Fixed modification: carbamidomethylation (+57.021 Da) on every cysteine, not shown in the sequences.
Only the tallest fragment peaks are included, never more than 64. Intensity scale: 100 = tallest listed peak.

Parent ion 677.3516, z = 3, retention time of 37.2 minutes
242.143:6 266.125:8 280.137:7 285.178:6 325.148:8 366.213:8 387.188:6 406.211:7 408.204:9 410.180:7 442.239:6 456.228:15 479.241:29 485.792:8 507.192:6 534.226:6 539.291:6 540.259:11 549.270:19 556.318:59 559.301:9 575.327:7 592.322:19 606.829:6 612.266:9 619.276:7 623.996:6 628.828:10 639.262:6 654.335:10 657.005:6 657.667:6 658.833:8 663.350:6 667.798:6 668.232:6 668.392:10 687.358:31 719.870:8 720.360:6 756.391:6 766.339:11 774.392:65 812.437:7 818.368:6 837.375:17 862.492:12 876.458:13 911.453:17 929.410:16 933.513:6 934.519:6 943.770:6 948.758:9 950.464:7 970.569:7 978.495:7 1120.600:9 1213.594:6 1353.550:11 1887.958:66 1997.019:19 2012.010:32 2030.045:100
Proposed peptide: AAHGAAILIDWHSMPAAAAR
Est. probability: 99%
Alternative assignments: none close
Mass error: +0.7 ppm
Cleavages seen: 10 of 19
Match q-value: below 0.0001
Measured neutral mass: 2029.033 Da
Fragment ions: 2030.045 prec, 1887.958 y18, 774.392 y8, 556.318 y6, 687.358 y7, 479.241 b6, 549.270 y10^2+, 592.322 b7, 911.453 y9, 456.228 y9^2+, 540.259 y10-H2O^2+, 628.828 b12^2+, 408.204 b5, 266.125 internal AHG, 719.870 y13^2+, 280.137 b3, 756.391 y8-H2O, 933.513 b10, 934.519 b10 iso1, 663.350 b13-H2O^2+, 539.291 y6-NH3, 442.239 y5-NH3

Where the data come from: Sample: Caulobacter vibrioides NA1000. Sample conditions: strain: NA1000; material: whole cells. Proteolysis was carried out with trypsin. Analysis was carried out on timsTOF Pro.